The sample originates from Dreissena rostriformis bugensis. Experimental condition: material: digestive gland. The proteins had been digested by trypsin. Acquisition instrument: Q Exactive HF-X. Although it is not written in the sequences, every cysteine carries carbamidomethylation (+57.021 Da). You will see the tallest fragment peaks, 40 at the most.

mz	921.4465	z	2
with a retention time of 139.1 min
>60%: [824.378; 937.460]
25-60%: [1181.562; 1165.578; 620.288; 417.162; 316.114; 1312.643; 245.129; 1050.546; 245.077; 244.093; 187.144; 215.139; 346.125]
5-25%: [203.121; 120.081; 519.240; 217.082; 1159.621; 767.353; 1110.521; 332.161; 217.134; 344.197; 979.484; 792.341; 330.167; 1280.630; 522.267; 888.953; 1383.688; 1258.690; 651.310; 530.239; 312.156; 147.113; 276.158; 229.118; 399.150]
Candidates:
1. ITDEAFDILGFTNEEK	secure
PTMs: none
Molecular formula: C82H124N18O30
Calculated mass: 1840.8731 Da
Precursor mass error: +2.9 ppm
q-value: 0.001
Observed mass: 1840.878 Da
Order not shown by the fragments: I1-T2, N13-E14
What each peak is:
| m/z | ion |
|---|---|
| 147.113 | y1 |
| 276.158 | y2 |
| 519.240 | y4 |
| 620.288 | y5 |
| 767.353 | y6 |
| 824.378 | y7 |
| 937.460 | y8 |
| 1050.546 | y9 |
| 1165.578 | y10 |
| 1312.643 | y11 |
| 1383.688 | y12 |
| 215.139 | b2 |
| 330.167 | b3 |
| 530.239 | b5 |
| 792.341 | b7 |
| 312.156 | b3-H2O |
| 187.144 | a2 |
| 217.082 | TD internal |
| 229.118 | DI internal |
| 244.093 | NE internal |
| 245.077 | DE internal |
| 316.114 | DEA internal |
| 346.125 | TDE internal |
| 417.162 | TDEA internal |
| 120.081 | immonium F |